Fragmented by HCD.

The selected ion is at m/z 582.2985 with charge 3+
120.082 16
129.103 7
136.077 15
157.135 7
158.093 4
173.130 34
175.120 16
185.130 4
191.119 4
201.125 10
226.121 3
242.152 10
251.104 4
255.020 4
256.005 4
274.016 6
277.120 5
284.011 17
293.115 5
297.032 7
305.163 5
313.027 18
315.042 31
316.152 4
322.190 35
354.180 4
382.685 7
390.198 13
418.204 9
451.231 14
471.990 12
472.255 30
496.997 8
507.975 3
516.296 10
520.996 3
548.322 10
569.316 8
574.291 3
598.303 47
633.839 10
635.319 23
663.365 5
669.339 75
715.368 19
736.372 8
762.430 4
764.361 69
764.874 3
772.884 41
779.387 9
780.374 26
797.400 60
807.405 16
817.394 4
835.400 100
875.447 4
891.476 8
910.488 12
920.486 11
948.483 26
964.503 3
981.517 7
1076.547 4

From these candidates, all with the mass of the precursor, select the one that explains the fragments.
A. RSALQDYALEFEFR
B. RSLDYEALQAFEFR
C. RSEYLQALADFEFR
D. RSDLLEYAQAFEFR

Option B. How many b and y ions match? 7 for A, 18 for B, 6 for C and 11 for D.

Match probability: 0.99
What each peak is: 120.082 = Imm-F, 136.077 = Imm-Y, 157.135 = AL-CO internal, 158.093 = y1-NH3, 173.130 = SL-CO internal, 175.120 = y1, 185.130 = AL internal, 201.125 = SL internal, 226.121 = y3²⁺, 242.152 = LQ internal, 277.120 = FE internal, 293.115 = YE internal, 305.163 = y2-NH3, 316.152 = SLD internal, 322.190 = y2, 382.685 = b6²⁺, 390.198 = y6-H2O²⁺, 418.204 = b7²⁺, 451.231 = y3, 472.255 = b4, 574.291 = b10²⁺, 598.303 = y4, 635.319 = b5, 669.339 = y5, 736.372 = a6, 764.361 = b6, 779.387 = y6-H2O, 780.374 = y6-NH3, 797.400 = y6, 807.405 = a7, 817.394 = b7-H2O, 835.400 = b7, 910.488 = y7, 920.486 = a8, 948.483 = b8, 964.503 = y8-NH3, 981.517 = y8, 1076.547 = b9